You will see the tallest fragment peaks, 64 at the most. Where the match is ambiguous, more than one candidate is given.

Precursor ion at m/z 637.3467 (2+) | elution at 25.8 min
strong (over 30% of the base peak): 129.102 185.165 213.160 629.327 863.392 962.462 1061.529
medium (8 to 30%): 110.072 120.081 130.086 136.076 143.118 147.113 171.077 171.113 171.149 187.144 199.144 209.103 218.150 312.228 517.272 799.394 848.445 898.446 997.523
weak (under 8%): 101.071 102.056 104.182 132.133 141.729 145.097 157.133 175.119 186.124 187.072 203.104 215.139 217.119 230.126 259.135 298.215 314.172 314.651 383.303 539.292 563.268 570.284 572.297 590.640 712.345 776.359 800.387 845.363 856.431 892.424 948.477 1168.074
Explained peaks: {"y1 +K": 147.113, "y2 +A": 218.150, "y6": 629.327, "y7 +M(ox)": 776.359, "y8 +S": 863.392, "y9 +V": 962.462, "y10 +V": 1061.529, "b2 +IV": 213.160, "b3 +V": 312.228, "y1-H2O": 129.102, "y1-NH3": 130.086, "y8-CH4SO": 799.394, "a2": 185.165, "int VV-CO": 171.149, "int VV": 199.144, "immonium Q": 101.071, "immonium E": 102.056}
Peptide: IVVVSM(ox)GPEQAK, very high
Modifications: oxidation on M6
Molecular formula: C55H96N14O18S
Theoretical neutral mass: 1272.6748 Da
Explained intensity: 59%
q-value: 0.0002
Protein's organism: Pseudoramibacter alactolyticus

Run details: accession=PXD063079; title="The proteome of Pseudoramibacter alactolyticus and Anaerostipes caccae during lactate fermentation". Organisms in this study: Anaerostipes caccae and Pseudoramibacter alactolyticus. Experimental condition: material: cells; time: mid-exponential phase. Digestion enzyme: trypsin. The mass spectrometer used was Q Exactive, with HCD as the fragmentation method.